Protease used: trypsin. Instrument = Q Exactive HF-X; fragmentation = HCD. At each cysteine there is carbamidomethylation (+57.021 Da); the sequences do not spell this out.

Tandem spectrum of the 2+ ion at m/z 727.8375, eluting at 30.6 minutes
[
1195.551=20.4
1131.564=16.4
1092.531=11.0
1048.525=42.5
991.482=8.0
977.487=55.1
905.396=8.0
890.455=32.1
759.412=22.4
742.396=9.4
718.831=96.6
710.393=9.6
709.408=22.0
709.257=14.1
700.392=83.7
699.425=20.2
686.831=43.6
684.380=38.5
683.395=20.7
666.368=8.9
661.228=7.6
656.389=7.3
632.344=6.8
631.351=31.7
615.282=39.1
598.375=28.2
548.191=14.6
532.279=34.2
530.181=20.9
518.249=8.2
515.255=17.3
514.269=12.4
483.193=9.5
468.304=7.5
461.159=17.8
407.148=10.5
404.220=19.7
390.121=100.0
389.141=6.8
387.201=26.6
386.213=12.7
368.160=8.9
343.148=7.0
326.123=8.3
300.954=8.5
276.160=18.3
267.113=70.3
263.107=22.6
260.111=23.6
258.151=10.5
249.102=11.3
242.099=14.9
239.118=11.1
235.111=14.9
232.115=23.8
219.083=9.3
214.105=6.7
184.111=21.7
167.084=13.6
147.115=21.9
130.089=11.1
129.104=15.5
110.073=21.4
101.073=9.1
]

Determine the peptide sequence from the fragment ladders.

Precursor neutral mass is 1453.660 Da (m/z 727.8375, charge state 2+).

y-ion ladder, read starting at the C-terminus, from H2O plus a proton (19.018):
y1 147.115: +128.097 = K
y2 276.160: +129.045 = E
y3 404.220: +128.060 = Q
y4 532.279: +128.059 = Q
y5 631.351: +99.072 = V
y6 759.412: +128.061 = Q
y7 890.455: +131.043 = M
y8 977.487: +87.032 = S
y9 1048.525: +71.038 = A
From the last y ion to the intact peptide (MH+): 406.14 = an unread stretch

The b series is read from the N-terminus and starts from a proton (1.007):
b2 260.111: +259.104 = possibly C(+57.02) + V, or M + Q (order not shown)
b3 407.148: +147.037 = M(+15.99)

Partial sequence: <259.104>M(+15.99)ASMQVQQEK.

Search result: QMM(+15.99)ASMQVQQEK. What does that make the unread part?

259.104 = QM (calculated 259.099)
The peptide's calculated mass is 1453.636 Da.

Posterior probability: 99%
Fragment ions:
y1+ +K	147.115
y2+ +E	276.160
y3+ +Q	404.220
y4+ +Q	532.279
y5+ +V	631.351
y6+ +Q	759.412
y7+ +M	890.455
y8+ +S	977.487
y9+ +A	1048.525
b2+ +QM	260.111
b3+ +M(+15.99)	407.148
y1-H2O+	129.104
y1-NH3+	130.089
y2-H2O+	258.151
y3-H2O+	386.213
y4-H2O+	514.269
y4-NH3+	515.255
y10-CH4SO+	1131.564
b2-H2O+	242.099
b3-CH4SO+	343.148
b3-H2O+	389.141
b3-NH3+	390.121
b4-NH3+	461.159
b5-NH3+	548.191
a1+	101.073
a2+	232.115
precursor-H2O++	718.831
int M(+15.99)A	219.083